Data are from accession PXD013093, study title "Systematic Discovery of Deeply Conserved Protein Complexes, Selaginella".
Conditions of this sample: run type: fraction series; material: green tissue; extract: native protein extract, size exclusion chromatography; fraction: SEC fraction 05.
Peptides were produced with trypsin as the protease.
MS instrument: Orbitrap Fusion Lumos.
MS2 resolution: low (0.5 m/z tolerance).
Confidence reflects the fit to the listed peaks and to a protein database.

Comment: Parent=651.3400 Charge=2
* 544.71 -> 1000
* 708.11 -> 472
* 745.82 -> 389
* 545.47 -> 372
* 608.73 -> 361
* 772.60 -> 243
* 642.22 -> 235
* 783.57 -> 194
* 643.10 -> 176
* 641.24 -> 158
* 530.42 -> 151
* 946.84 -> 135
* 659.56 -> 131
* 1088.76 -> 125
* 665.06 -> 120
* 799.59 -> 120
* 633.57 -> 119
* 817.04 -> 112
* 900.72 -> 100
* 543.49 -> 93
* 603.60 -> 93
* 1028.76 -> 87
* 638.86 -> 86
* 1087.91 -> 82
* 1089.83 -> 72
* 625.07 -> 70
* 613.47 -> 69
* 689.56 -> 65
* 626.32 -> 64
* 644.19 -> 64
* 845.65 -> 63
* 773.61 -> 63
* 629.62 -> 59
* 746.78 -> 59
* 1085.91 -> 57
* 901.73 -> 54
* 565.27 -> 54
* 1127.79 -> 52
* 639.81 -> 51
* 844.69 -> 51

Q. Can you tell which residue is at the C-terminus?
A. R, arginine.

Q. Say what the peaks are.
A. 772.60 [y_6+]; 530.42 [b_5+ or y_4+]; 659.56 [y_5+]; 900.72 [y_7+]; 543.49 [y_9++]; 773.61 [y_6+ isotope]; 1085.91 [y_9+]; 901.73 [y_7+ isotope]; 1127.79 [b_10+]

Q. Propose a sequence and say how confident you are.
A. SENAQLEELLR (prob. 99%)

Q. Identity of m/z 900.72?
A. Identity of m/z 900.72: y_7+ - the last 7 residues (QLEELLR), charge 1+.